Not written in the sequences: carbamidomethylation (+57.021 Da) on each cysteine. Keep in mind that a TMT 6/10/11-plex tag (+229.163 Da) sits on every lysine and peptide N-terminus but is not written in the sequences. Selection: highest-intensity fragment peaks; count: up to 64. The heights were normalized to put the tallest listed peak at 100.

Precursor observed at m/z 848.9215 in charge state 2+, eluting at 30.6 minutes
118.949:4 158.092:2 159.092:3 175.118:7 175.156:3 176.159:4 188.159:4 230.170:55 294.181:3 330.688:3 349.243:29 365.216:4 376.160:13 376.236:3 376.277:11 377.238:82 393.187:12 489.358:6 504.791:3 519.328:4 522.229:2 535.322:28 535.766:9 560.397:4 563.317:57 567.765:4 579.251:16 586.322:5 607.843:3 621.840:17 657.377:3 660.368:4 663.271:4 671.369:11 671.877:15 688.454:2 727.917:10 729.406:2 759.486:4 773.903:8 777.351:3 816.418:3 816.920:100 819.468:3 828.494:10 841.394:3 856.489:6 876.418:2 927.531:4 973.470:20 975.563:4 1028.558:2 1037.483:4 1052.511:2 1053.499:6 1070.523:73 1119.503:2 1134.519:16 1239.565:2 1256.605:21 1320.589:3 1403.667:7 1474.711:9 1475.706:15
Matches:
* FWPPVATM(ox)EW(diox)R - probable, 90%
Modified residues: oxidation on M8 and dioxidation on W10
Chemical formula: C77[13C]4H114N17[15N]O20S
Theoretical neutral mass: 1695.8282 Da
Bond coverage: 8 of 10
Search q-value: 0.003
Measured neutral mass: 1695.828 Da
Stretches of unproven order: P4-V5, T7-M8
Annotation: 158.092 = y1-NH3; 159.092 = imm W; 175.118 = y1; 230.170 = intact tag; 294.181 = int(PPV); 349.243 = a1; 365.216 = int(PPVA); 376.160 = y2-NH3; 377.238 = b1; 393.187 = y2; 522.229 = y3; 535.322 = a2; 535.766 = y9-CH4SO^2; 563.317 = b2; 567.765 = y9^2; 660.368 = b3; 777.351 = y6-CH4SO; 816.920 = p-CH4SO^2; 828.494 = a5; 856.489 = b5; 876.418 = y7-CH4SO; 927.531 = b6; 973.470 = y8-CH4SO; 1070.523 = y9-CH4SO; 1134.519 = y9; 1256.605 = y10-CH4SO; 1320.589 = y10

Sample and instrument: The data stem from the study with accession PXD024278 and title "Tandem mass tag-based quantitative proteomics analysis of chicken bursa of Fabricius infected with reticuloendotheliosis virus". Sampled organism(s): Gallus gallus. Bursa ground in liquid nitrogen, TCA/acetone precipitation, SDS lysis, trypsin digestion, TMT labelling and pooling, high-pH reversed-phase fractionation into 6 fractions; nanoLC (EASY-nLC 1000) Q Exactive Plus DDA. Experimental condition: strain: specific-pathogen-free chicken; material: bursa of Fabricius; fraction: 5. Protein cleavage by trypsin. Fragmentation by HCD; spectra measured on Q Exactive Plus.